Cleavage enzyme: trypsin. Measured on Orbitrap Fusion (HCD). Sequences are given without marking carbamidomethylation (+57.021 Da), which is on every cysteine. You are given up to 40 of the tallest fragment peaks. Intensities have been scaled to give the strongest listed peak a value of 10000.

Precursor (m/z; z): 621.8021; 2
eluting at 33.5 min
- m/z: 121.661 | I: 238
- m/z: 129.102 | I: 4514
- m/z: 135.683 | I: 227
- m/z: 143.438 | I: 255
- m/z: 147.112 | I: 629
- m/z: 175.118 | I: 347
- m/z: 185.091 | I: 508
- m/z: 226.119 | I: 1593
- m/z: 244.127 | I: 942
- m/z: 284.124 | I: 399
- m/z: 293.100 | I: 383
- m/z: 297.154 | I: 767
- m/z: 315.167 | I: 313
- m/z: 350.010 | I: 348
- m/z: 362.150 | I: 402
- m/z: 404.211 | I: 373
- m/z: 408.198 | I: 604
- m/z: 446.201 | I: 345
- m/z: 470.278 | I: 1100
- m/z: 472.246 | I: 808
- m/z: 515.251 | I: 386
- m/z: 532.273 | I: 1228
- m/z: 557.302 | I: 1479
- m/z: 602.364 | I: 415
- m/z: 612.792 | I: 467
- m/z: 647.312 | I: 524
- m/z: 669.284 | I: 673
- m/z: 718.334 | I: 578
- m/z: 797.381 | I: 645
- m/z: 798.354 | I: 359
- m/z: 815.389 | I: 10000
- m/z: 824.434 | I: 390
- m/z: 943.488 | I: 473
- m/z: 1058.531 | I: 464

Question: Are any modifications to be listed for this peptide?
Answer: Affirmative: acetylation on the N-terminus.

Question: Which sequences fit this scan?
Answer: [+42.0106]-AADKPADQGAEK
Match confidence: very high, 99%
Competing matches: none

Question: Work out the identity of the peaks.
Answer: 147.112 -> y1+, 404.211 -> y4+, 532.273 -> y5+, 647.312 -> y6+, 718.334 -> y7+, 815.389 -> y8+, 408.198 -> y8++, 943.488 -> y9+, 472.246 -> y9++, 1058.531 -> y10+, 185.091 -> b2+, 129.102 -> y1-H2O+, 515.251 -> y5-NH3+, 797.381 -> y8-H2O+, 798.354 -> y8-NH3+, 612.792 -> prec-H2O++, 244.127 -> int(DK), 284.124 -> int(PAD), 315.167 -> int(ADK)